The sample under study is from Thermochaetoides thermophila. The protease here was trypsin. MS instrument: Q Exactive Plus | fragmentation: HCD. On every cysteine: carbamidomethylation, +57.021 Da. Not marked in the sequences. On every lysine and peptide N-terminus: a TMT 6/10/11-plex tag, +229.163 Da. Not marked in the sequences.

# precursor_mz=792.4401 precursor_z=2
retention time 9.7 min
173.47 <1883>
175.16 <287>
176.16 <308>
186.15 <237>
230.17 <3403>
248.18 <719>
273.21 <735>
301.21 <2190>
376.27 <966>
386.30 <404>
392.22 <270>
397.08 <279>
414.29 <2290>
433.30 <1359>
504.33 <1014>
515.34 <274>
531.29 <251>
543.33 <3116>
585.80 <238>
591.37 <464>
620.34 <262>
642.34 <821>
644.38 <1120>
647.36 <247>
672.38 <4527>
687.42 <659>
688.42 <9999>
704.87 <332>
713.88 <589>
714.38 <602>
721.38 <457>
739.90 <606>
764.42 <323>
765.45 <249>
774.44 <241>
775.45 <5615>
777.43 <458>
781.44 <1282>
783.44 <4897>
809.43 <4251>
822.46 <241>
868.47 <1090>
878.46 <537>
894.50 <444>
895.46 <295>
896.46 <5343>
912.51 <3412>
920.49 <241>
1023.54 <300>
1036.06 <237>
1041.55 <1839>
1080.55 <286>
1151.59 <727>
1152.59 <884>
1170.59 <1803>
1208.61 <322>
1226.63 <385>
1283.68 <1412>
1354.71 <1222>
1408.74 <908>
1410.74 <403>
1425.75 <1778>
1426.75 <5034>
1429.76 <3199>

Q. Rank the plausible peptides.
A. AIEEHSPSAGK
ID confidence: 99%

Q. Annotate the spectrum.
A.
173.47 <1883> [?]
175.16 <287> [?]
176.16 <308> [?]
186.15 <237> [?]
230.17 <3403> [tag ion]
248.18 <719> [?]
273.21 <735> [a1]
301.21 <2190> [b1]
376.27 <966> [y1]
386.30 <404> [a2]
392.22 <270> [?]
397.08 <279> [?]
414.29 <2290> [b2]
433.30 <1359> [y2]
504.33 <1014> [y3]
515.34 <274> [a3]
531.29 <251> [?]
543.33 <3116> [b3]
585.80 <238> [y9 2+]
591.37 <464> [y4]
620.34 <262> [?]
642.34 <821> [y10 2+]
644.38 <1120> [a4]
647.36 <247> [?]
672.38 <4527> [b4]
687.42 <659> [?]
688.42 <9999> [y5]
704.87 <332> [?]
713.88 <589> [?]
714.38 <602> [?]
721.38 <457> [?]
739.90 <606> [?]
764.42 <323> [?]
765.45 <249> [?]
774.44 <241> [?]
775.45 <5615> [y6]
777.43 <458> [?]
781.44 <1282> [a5]
783.44 <4897> [precursor-H2O 2+]
809.43 <4251> [b5]
822.46 <241> [?]
868.47 <1090> [a6]
878.46 <537> [b6-H2O]
894.50 <444> [y7-H2O]
895.46 <295> [?]
896.46 <5343> [b6]
912.51 <3412> [y7]
920.49 <241> [?]
1023.54 <300> [y8-H2O]
1036.06 <237> [?]
1041.55 <1839> [y8]
1080.55 <286> [b8]
1151.59 <727> [b9]
1152.59 <884> [y9-H2O]
1170.59 <1803> [y9]
1208.61 <322> [b10]
1226.63 <385> [?]
1283.68 <1412> [y10]
1354.71 <1222> [?]
1408.74 <908> [?]
1410.74 <403> [?]
1425.75 <1778> [?]
1426.75 <5034> [?]
1429.76 <3199> [?]

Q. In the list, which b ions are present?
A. b1, b2, b3, b4, b5, b6, b8, b9 and b10.

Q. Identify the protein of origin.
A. 3-isopropylmalate dehydrogenase (CTHT_0023800, G0S522, Chaetomium thermophilum), residues 815 to 825.

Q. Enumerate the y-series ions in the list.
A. y1, y2, y3, y4, y5, y6, y7, y8, y9 and y10.